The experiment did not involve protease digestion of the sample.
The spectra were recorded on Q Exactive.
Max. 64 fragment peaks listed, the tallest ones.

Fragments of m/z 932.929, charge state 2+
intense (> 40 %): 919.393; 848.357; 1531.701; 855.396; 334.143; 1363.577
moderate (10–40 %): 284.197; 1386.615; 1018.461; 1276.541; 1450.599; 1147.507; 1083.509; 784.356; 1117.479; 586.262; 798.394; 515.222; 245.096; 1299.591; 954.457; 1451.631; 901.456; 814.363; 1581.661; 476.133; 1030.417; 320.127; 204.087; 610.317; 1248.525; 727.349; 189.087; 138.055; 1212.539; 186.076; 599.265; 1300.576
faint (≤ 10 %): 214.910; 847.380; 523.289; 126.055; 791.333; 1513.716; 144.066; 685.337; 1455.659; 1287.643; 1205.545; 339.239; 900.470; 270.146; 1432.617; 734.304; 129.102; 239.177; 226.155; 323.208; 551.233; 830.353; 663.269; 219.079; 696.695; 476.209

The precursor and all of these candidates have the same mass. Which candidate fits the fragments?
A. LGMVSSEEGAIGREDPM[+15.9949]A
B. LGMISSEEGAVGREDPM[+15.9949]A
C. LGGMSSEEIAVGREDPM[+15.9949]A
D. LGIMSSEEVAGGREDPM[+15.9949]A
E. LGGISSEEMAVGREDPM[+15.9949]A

D fits best. For the b and y ions, the match counts are 5 for A, 11 for B, 5 for C, 15 for D and 5 for E.

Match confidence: almost certain
Assigned peaks: {"y3": 334.143, "y6": 734.304, "y7": 791.333, "y8": 848.357, "y9": 919.393, "y10": 1018.461, "y11": 1147.507, "y12": 1276.541, "y13": 1363.577, "y14": 1450.599, "y15": 1581.661, "b3": 284.197, "b8": 847.380, "b13": 1287.643, "b15": 1531.701, "y2-H2O": 219.079, "y3-CH4SO": 270.146, "y8-CH4SO": 784.356, "y8-H2O": 830.353, "y9-CH4SO": 855.396, "y10-CH4SO": 954.457, "y11-CH4SO": 1083.509, "y12-CH4SO": 1212.539, "y14-CH4SO": 1386.615, "int. PM[+15.9949]": 245.096}